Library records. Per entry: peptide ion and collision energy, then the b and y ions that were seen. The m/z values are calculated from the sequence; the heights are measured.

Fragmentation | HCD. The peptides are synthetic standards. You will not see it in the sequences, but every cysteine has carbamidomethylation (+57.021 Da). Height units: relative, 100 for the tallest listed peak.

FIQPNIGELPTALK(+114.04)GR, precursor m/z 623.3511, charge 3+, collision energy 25
232.140 7 y2
261.160 20 b2
294.185 2 y4²⁺
329.703 2 y5²⁺
389.218 30 b3
428.754 70 y7²⁺
474.278 9 y3
485.296 8 y8²⁺
578.328 7 y10²⁺
587.362 12 y4
600.314 2 b5
634.870 2 y11²⁺
658.399 11 y5
691.891 2 y12²⁺
713.398 7 b6
740.418 100 y13²⁺
759.447 12 y6
770.420 3 b7
804.447 22 y14²⁺
856.500 63 y7
899.462 21 b8
969.584 6 y8
1012.546 11 b9
1098.627 2 y9
1155.648 6 y10
1268.732 1 y11

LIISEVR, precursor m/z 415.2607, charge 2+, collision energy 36
175.119 30 y1
227.175 16 b2
274.187 60 y2
403.230 5 y3
490.262 42 y4
603.346 100 y5
716.430 12 y6

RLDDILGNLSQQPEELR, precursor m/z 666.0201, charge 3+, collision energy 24
175.119 4 y1
288.203 7 y2
322.174 26 y5²⁺
363.711 6 b6²⁺
386.203 3 y6²⁺
392.222 4 b7²⁺
417.246 4 y3
449.243 14 b8²⁺
450.233 8 y7²⁺
493.749 9 y8²⁺
500.246 5 b4
505.785 32 b9²⁺
546.288 3 y4
549.301 17 b10²⁺
550.291 6 y9²⁺
607.312 2 y10²⁺
613.330 24 b5
635.823 3 y11²⁺
643.341 100 y5
677.360 22 b12²⁺
692.365 2 y12²⁺
726.414 23 b6
771.400 34 y6
783.436 11 b7
854.929 2 b15²⁺
897.479 50 b8
899.458 31 y7
911.471 1 b16²⁺
986.490 38 y8
1010.563 22 b9
1097.595 11 b10
1099.574 4 y9
1225.654 7 b11
1270.639 1 y11
1353.712 7 b12